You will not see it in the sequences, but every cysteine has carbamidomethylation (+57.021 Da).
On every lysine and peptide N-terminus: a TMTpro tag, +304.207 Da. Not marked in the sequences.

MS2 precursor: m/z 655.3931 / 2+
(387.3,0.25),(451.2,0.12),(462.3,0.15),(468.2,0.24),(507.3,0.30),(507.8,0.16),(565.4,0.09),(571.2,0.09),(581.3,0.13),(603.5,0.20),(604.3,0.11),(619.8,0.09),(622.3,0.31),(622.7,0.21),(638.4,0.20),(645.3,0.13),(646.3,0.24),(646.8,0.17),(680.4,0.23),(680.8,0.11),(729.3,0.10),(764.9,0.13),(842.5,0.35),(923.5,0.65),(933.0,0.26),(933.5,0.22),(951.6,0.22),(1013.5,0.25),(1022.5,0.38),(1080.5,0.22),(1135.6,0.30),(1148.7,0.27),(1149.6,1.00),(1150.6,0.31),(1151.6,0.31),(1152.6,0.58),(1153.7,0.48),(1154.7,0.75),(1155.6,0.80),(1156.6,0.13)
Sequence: YLVNEVLR (confidence 0.99)
Chemical formula: C54[13C]7H101N13[15N]2O16 | Theoretical neutral mass: 1308.7726 Da | Mass error: -0.7 ppm | Share of listed intensity explained: 26% | Source protein: Beta-glucosidase (KY5_2472c, A0A291Q6S7) | Species: Streptomyces formicae
Marked peaks:
* 387.3 = y3
* 468.2 = b1
* 581.3 = b2
* 646.3 = precursor-H2O^2+
* 680.4 = b3
* 729.3 = y6
* 842.5 = y7
* 923.5 = b5
* 1022.5 = b6
* 1135.6 = b7

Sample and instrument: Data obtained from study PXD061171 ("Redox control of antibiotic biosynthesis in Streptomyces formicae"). Sample: Streptomyces formicae. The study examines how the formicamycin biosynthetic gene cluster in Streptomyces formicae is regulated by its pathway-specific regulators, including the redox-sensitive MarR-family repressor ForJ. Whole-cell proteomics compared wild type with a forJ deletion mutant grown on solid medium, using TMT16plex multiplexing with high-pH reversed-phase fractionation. Sample details: material: whole-cell biomass; medium: SFM agar; time: 5 days growth. Digestion enzyme: trypsin. Instrument = Orbitrap Eclipse; fragmentation = CID. MS2 resolution: low (0.5 m/z tolerance).